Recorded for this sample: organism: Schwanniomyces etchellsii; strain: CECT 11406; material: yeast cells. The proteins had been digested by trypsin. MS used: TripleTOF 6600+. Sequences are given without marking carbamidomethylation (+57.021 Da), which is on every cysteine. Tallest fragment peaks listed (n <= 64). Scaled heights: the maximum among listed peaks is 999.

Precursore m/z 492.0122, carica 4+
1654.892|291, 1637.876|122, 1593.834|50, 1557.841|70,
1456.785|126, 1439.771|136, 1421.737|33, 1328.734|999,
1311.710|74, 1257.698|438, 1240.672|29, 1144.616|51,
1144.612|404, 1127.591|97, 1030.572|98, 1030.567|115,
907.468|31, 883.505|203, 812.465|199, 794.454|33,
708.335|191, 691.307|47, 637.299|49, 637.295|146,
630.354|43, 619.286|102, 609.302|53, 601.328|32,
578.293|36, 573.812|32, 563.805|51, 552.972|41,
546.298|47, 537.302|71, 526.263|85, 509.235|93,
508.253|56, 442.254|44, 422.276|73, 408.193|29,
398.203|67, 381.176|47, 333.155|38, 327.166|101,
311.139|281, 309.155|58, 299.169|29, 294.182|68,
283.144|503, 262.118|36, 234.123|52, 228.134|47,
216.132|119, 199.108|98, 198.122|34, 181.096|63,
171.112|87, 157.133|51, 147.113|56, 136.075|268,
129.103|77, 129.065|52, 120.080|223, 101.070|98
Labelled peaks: imm(Q) = 101.070, imm(F) = 120.080, y1-H2O = 129.103, imm(Y) = 136.075, y1 = 147.113, internal-PT-CO = 171.112, internal-PT-H2O = 181.096, internal-PT = 199.108, internal-LN = 228.134, internal-NF-CO = 234.123, internal-NF = 262.118, a2 = 283.144, y2 = 294.182, internal-ALN = 299.169, internal-PTQ-H2O = 309.155, b2 = 311.139, internal-PTQ = 327.166, internal-NFA = 333.155, internal-PTQA = 398.203, b3 = 408.193, y3 = 422.276, y7++ = 442.254, b4 = 509.235, y4 = 537.302, y9-H2O++ = 563.805, y15+++ = 601.328, a5 = 609.302, b5-H2O = 619.286, b5 = 637.299, b6-NH3 = 691.307, b6 = 708.335, y6-H2O = 794.454, y6 = 812.465, y7 = 883.505, y8 = 1030.572, y9-NH3 = 1127.591, y9 = 1144.616, y10-NH3 = 1240.672, y10 = 1257.698, y11-NH3 = 1311.710, y11 = 1328.734, y12-NH3 = 1439.771, y12 = 1456.785, y13 = 1557.841, y14-NH3 = 1637.876, y14 = 1654.892
Possible peptides:
* YFPTQALNFAFKDKFK: 99%
Modifications: none
Monoisotopic mass: 1964.0196 Da
Mass error: +0.0 ppm
Explained intensity: 81%
Bonds covered: 14 of 15
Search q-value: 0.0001